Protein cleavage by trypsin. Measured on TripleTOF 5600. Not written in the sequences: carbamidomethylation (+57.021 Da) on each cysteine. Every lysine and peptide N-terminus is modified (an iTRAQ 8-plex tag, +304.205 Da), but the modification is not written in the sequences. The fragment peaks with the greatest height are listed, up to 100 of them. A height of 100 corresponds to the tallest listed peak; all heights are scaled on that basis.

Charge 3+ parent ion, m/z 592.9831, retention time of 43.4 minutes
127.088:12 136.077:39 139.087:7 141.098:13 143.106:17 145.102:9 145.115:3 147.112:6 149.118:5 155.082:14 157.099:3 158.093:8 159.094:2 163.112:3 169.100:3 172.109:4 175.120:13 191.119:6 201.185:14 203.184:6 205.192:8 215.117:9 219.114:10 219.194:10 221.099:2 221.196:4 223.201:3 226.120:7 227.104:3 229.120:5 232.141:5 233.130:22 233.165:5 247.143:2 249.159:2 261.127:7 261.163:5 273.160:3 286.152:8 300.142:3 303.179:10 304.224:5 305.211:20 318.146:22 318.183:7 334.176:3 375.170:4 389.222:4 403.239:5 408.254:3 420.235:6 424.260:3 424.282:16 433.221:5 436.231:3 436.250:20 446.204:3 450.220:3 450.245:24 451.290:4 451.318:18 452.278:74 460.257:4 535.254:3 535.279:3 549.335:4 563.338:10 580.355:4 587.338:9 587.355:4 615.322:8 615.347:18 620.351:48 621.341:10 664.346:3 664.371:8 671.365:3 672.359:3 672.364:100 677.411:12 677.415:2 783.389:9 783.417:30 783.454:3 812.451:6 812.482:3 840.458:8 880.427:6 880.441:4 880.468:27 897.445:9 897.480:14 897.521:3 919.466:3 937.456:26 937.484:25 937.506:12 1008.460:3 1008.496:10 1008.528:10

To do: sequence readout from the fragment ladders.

The precursor, m/z 592.9831 with charge state 3+, has neutral mass 1775.927 Da.

Stepping through the y ions from the C-terminus, beginning from water plus a proton (19.018):
y1 175.120: +156.102 = R
y2 232.141: +57.021 = G
y3 303.179: +71.038 = A
y4 450.245: +147.066 = F
y5 563.338: +113.093 = L/I
y6 620.351: +57.013 = G
y7 783.417: +163.066 = Y
y8 880.468: +97.051 = P
y9 937.484: +57.016 = G
y10 1008.528: +71.044 = A
What is left from the last y ion to MH+: 768.41 = a stretch of undetermined residues

b fragments, read from the N-terminus, starting with one proton (1.007):
b1 452.278: +451.271 = F with the terminal +304.21
b2 615.347: +163.069 = Y
b3 672.364: +57.017 = G
b5 840.458: +168.094 = a gap that may be A + P (this step gives no order)
b6 897.480: +57.022 = G

The complement of y 1008.528 lies 97.05 from b 672.364: P

Answer: the peptide is FYGPAGPYGIFAGR, with calculated mass 1775.930 Da. The steps do not tell L from I, so the letters chosen there are not shown by the ladders.

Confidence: almost certain, 99%
What each peak is: internal GP-CO (127.088); Y immonium (136.077); internal GP (155.082); y_1-NH3 (158.093); internal PA (169.100); y_1 (175.120); internal FA-CO (191.119); y_2-NH3 (215.117); internal FA (219.114); internal GPA (226.120); y_2 (232.141); internal IF-CO (233.165); internal IF (261.163); y_3-NH3 (286.152); y_3 (303.179); whole tag (305.211); internal YGP (318.146); internal GIF (318.183); internal YGI (334.176); internal GIFA (389.222); a_1 (424.282); y_4-NH3 (433.221); y_4 (450.245); b_1 (452.278); y_5 (563.338); a_2 (587.355); b_2 (615.347); y_6 (620.351); b_3 (672.364); y_7 (783.417); b_5 (840.458); y_8 (880.468); b_6 (897.480); y_9 (937.484); y_10 (1008.528)